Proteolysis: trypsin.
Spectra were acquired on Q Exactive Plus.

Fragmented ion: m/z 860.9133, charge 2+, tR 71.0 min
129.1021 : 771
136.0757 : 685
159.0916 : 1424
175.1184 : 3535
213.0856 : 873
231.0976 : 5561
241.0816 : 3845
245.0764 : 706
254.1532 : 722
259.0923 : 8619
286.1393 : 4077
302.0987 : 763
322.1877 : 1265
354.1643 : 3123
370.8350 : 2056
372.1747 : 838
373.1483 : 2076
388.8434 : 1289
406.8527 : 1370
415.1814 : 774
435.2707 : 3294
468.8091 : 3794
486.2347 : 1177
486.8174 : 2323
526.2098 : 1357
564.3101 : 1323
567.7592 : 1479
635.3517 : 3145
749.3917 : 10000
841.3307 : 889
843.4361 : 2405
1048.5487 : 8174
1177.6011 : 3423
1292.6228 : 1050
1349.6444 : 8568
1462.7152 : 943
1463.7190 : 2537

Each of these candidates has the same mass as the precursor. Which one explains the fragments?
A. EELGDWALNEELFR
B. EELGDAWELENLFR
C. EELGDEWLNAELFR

The answer is C.

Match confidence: 99%
Marked peaks:
| m/z | ion |
|---|---|
| 175.1184 | y1+ |
| 322.1877 | y2+ |
| 435.2707 | y3+ |
| 564.3101 | y4+ |
| 635.3517 | y5+ |
| 749.3917 | y6+ |
| 1048.5487 | y8+ |
| 1177.6011 | y9+ |
| 1292.6228 | y10+ |
| 1349.6444 | y11+ |
| 1462.7152 | y12+ |
| 259.0923 | b2+ |
| 372.1747 | b3+ |
| 241.0816 | b2-H2O+ |
| 354.1643 | b3-H2O+ |
| 526.2098 | b5-H2O+ |
| 841.3307 | b7-H2O+ |
| 231.0976 | a2+ |
| 245.0764 | internal DE |
| 286.1393 | internal LGD |
| 302.0987 | internal GDE |
| 415.1814 | internal ELGD |
| 159.0916 | W immonium |